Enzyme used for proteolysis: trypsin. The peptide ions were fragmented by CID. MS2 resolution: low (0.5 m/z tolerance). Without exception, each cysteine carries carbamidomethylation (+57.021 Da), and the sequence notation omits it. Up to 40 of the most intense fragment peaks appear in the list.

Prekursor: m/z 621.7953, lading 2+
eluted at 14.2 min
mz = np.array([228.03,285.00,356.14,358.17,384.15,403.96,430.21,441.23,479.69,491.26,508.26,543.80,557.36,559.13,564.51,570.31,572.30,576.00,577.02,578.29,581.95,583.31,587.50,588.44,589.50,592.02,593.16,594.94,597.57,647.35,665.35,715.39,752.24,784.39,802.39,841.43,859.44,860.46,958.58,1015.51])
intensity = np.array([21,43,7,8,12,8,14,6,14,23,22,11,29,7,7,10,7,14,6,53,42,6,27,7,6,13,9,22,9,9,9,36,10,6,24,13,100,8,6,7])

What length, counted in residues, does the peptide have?
It contains 13 residues.

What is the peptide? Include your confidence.
[Formyl]-AGAGVGSHSSTQR
Estimated confidence: fairly confident, 90%

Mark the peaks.
228.03	b3
285.00	b4
356.14	a5
358.17	y6++
384.15	b5
430.21	y8++
441.23	b6
479.69	y9++
491.26	y4
508.26	y10++
543.80	y11++
572.30	y12++
578.29	y5
647.35	b8-H2O
665.35	b8
715.39	y6
752.24	b9
784.39	y7-H2O
802.39	y7
841.43	y8-H2O
859.44	y8
860.46	y8 M+1
958.58	y9
1015.51	y10